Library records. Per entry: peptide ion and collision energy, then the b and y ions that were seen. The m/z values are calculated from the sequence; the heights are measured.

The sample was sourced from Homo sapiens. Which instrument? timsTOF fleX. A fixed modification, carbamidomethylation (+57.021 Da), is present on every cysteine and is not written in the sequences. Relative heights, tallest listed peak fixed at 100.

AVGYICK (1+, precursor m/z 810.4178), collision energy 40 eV
228.13[90] b_3
307.14[88] y_2
391.20[82] b_4
420.23[67] y_3
504.28[73] b_5
640.31[100] y_5
664.31[42] b_6

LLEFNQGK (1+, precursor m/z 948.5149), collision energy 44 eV
332.19[67] y_3
356.22[100] b_3
446.24[46] y_4
593.30[51] y_5
722.35[54] y_6
745.39[81] b_6
835.43[57] y_7

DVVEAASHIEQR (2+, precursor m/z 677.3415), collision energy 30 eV
314.17[100] b_3
514.25[45] b_5
545.30[69] y_4
682.36[11] y_5
769.40[20] y_6
809.38[43] b_8
840.43[66] y_7
911.47[46] y_8
1040.51[48] y_9
1139.58[32] y_10

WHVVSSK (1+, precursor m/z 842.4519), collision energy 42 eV
234.14[100] y_2
321.18[38] y_3
324.15[38] b_2
420.25[44] y_4
423.21[69] b_3
519.31[41] y_5
522.28[28] b_4
609.31[54] b_5
656.37[40] y_6
696.35[36] b_6